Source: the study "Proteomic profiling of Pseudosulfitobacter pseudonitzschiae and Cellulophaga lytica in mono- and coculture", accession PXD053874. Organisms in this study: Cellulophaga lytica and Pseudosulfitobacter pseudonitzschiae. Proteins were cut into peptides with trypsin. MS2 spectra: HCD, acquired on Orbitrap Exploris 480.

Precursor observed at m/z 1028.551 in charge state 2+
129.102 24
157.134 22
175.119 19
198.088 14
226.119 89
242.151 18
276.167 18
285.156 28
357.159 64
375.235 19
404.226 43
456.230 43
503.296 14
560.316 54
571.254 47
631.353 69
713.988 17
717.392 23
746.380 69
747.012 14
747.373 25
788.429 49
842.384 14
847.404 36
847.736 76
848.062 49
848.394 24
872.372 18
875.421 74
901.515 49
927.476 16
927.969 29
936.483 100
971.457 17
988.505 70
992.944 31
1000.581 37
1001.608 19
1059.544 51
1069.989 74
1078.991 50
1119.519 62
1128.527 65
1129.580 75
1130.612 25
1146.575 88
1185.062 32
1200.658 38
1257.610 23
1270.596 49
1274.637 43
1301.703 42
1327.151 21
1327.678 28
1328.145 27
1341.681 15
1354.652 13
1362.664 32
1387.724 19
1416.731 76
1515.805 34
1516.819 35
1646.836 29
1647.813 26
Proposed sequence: AIPQMVDTAEVLANLDLSR
Chance of being right: 0.90
Competing matches: none
Molecular formula: C88H150N24O30S; Calculated mass: 2055.0670 Da; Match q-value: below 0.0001; Protein match: Hydroxymethylglutaryl-CoA lyase (Celly_0121, F0RFZ6); Taxon: Cellulophaga lytica; Observed mass: 2055.087 Da
Peak labels: 936.483: y17^2; 1416.731: y13; 357.159: internal PQM; 901.515: y8; 788.429: y7; 571.254: internal PQMVD; 456.230: internal PQMV; 1301.703: y12; 1200.658: y11; 1000.581: y9; 1516.819: y14 isotope; 1515.805: y14; 927.969: y17-17^2; 1646.836: y15; 717.392: y6; 157.134: a2; 375.235: y3; 175.119: y1; 927.476: b9